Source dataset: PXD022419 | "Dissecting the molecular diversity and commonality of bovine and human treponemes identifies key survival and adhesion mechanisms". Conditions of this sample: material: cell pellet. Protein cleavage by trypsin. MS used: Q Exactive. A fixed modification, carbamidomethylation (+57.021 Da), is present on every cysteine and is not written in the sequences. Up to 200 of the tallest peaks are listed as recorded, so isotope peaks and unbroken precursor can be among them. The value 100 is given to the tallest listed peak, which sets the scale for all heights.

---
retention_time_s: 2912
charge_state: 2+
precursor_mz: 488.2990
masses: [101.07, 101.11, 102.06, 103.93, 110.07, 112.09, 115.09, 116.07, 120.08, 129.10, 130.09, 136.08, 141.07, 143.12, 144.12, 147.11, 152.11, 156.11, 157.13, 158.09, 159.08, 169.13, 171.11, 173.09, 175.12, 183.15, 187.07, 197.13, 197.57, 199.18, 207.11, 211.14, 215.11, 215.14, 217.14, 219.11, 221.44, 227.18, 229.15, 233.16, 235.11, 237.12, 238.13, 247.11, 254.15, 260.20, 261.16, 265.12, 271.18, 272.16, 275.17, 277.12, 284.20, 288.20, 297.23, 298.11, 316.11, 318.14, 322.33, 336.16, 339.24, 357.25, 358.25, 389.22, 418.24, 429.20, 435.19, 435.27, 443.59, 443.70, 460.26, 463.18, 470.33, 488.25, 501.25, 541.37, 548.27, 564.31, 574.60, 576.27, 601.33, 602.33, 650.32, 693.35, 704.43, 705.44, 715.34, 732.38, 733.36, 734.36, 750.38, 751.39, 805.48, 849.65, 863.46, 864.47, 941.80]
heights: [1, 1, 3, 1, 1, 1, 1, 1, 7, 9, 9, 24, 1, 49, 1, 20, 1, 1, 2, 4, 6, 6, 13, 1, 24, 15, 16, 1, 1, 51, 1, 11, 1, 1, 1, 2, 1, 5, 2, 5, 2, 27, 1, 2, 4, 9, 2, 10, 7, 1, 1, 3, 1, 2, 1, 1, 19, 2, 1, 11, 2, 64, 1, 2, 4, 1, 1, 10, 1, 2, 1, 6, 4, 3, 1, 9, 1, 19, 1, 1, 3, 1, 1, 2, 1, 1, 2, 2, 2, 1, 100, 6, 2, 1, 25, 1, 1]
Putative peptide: GLTYAIPLK
ID confidence: 99%
Molecular formula: C47H78N10O12
Labelled peaks:
- Imm-K, 101.11
- y1-H2O, 129.10
- y1-NH3, 130.09
- Imm-Y, 136.08
- a2, 143.12
- a2 M+1, 144.12
- y1, 147.11
- b2, 171.11
- b3-H2O, 254.15
- y2, 260.20
- b3, 272.16
- TYA-H2O internal, 318.14
- TYA internal, 336.16
- y3-H2O, 339.24
- y3, 357.25
- y3 M+1, 358.25
- y4, 470.33
- y5, 541.37
- b6-H2O, 601.33
- b6-H2O M+1, 602.33
- y6, 704.43
- y7, 805.48
Another precursor seems to contribute: IIGEEFIR (2+), giving y1 175.12, b2 227.18, b3 284.20, y2 288.20, y3 435.27, y4 564.31, y5 693.35, y6 750.38, y7 863.46